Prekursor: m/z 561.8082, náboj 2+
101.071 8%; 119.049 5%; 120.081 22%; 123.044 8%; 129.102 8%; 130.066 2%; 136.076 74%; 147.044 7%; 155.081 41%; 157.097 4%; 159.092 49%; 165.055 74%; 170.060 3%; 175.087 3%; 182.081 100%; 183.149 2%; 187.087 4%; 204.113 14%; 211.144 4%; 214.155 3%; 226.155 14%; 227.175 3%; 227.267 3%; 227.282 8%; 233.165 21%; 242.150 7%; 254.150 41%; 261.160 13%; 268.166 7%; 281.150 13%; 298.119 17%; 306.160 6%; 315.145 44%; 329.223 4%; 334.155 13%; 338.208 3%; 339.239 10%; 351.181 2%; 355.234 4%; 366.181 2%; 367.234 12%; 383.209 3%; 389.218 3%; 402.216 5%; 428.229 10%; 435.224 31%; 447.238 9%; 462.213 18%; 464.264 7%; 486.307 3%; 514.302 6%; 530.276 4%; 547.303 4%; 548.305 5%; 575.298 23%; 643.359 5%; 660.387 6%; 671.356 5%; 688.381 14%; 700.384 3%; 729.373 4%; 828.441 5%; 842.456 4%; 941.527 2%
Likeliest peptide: LFWQLPGVY
P(correct): 0.90
Molecular formula: C58H79N11O12; Mass error: +9.7 ppm; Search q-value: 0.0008; Precursor neutral mass: 1121.602 Da
Peak assignments: {"182.08": "y1 +Y", "281.15": "y2 +V", "435.22": "y4 +PG", "548.31": "y5 +L", "261.16": "b2 +LF", "447.24": "b3 +W", "575.30": "b4 +Q", "688.38": "b5 +L", "842.46": "b7 +PG", "941.53": "b8 +V", "671.36": "b5-NH3", "233.17": "a2", "547.30": "a4", "660.39": "a5", "129.10": "internal GV-CO", "155.08": "internal PG", "157.10": "internal GV", "183.15": "internal LP-CO", "211.14": "internal LP", "214.16": "internal QL-CO", "242.15": "internal QL", "254.15": "internal PGV", "268.17": "internal LPG", "306.16": "internal FW-CO", "315.15": "internal WQ", "334.16": "internal FW", "367.23": "internal LPGV", "428.23": "internal WQL", "462.21": "internal FWQ", "101.07": "imm. Q", "120.08": "imm. F", "136.08": "imm. Y", "159.09": "imm. W"}

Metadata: Proteins were cut into peptides with trypsin. The fragmentation method was HCD.